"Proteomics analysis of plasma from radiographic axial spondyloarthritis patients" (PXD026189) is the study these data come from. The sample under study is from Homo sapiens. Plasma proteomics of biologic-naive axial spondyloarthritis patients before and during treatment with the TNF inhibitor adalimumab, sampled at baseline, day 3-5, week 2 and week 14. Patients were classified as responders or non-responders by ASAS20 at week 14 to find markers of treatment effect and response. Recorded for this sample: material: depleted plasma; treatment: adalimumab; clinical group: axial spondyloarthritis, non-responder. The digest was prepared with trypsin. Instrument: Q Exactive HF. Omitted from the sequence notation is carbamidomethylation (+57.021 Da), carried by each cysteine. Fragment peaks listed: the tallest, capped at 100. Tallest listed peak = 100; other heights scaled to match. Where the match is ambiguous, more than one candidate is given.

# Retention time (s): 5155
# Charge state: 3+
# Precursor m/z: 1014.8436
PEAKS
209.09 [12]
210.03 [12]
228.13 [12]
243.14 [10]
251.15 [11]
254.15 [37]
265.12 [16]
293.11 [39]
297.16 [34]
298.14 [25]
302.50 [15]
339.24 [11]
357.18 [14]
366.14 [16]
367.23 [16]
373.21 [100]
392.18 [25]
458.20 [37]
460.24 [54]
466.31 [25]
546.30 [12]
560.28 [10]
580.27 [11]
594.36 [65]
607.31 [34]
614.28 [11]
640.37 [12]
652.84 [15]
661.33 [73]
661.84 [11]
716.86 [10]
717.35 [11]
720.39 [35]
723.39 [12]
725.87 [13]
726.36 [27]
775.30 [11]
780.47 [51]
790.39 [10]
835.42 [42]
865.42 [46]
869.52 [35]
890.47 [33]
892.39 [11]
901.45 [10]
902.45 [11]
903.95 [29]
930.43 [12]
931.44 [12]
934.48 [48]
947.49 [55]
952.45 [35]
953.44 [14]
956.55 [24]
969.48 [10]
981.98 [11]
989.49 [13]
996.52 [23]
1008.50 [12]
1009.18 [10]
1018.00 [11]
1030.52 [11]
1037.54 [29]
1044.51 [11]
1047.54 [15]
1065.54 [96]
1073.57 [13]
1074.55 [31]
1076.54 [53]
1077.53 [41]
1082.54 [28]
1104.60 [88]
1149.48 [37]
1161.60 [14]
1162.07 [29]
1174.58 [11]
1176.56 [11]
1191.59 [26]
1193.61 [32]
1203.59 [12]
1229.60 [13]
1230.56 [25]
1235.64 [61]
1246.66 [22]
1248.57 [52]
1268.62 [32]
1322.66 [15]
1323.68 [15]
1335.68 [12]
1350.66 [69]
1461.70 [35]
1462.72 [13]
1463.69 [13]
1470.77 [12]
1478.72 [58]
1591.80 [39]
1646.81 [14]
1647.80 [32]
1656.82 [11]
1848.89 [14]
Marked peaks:
373.21 → y3
460.24 → y4
607.31 → y5
720.39 → y6
835.42 → y7
934.48 → y8
1104.60 → y10
1235.64 → y11
1350.66 → y12
1478.72 → y13
1591.80 → y14
1848.89 → y16
546.30 → b4
661.33 → b5
865.42 → b7
952.45 → b8
1065.54 → b9
1193.61 → b10
1322.66 → b11
661.84 → b11^2+
725.87 → b12^2+
903.95 → b15^2+
969.48 → b16^2+
1161.60 → b20^2+
1461.70 → y13-NH3
1047.54 → b9-H2O
652.84 → b11-H2O^2+
716.86 → b12-H2O^2+
717.35 → b12-NH3^2+
1037.54 → a9
1008.50 → precursor-H2O^3+
243.14 → internal IE
357.18 → internal LQD
726.36 → b12^2+ iso1
1323.68 → b11 iso1
First choice: FRIEDGFSLKEQLQDMGLVDLFSPEK at M+1
Confidence: 70%
Not ruled out: FRIEDGFSLKEQ[+0.9840]LQDMGLVDLFSPEK 15%
A deamidated peptide is hard to tell from a heavier isotope of the unmodified one.
From protein: Antithrombin-III (SERPINC1, P01008)
Species: Homo sapiens
Measured neutral mass: 3041.509 Da (M+1 peak)